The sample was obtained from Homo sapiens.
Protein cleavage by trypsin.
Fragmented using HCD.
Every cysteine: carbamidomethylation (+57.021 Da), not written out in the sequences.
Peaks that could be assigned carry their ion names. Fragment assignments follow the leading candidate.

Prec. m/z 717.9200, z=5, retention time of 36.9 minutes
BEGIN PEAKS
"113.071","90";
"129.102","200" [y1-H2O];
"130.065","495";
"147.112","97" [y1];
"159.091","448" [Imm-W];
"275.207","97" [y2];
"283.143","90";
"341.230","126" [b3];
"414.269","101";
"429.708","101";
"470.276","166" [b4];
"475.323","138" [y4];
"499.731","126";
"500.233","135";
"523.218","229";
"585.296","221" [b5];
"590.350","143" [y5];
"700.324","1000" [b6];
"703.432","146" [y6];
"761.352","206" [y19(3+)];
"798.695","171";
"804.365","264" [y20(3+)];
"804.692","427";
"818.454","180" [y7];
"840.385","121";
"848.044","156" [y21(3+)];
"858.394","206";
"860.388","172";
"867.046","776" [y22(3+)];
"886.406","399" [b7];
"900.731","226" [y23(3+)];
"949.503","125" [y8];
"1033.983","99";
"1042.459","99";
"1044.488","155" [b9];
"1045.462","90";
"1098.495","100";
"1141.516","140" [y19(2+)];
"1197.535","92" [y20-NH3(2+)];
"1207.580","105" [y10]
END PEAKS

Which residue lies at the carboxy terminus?
That is lysine (K).

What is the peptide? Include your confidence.
- RLAEDDWTGMESEEENKKDDEEMDIDTVKK - high